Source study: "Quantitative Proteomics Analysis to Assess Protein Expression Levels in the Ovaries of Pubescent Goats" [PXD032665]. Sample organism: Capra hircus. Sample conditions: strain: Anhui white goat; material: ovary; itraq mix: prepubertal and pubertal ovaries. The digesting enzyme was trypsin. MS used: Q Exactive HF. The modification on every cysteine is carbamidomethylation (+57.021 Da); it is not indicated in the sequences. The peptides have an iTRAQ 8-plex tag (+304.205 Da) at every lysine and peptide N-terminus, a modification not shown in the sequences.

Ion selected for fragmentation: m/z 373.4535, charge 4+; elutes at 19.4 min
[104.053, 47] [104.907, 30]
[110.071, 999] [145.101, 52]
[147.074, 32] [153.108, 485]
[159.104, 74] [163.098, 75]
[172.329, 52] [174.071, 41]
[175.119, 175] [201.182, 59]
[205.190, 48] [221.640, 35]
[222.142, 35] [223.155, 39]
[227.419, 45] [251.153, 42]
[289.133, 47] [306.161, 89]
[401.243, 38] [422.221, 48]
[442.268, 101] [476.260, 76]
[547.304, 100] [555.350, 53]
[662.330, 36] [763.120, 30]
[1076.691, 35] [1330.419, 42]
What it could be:
1. HLHHDAGIMR	99%
Molecular formula: C57[13C]7H103N22[15N]O16S
Calculated monoisotopic mass: 1489.7879 Da
Precursor mass error: -2.0 ppm
Intensity explained: 60%
Cleavages seen: 7 of 9
Residues the ladder does not order: G7-I8
Assignments:
Imm-H 110.07
y1+ 175.12
b1+ 442.27
y5+ 547.30
y2+ 306.16
y4+ 476.26
b2+ 555.35
y2-NH3+ 289.13
Imm-M 104.05
int. LH 251.15
int. LH-CO 223.16
y6+ 662.33
b1++ 221.64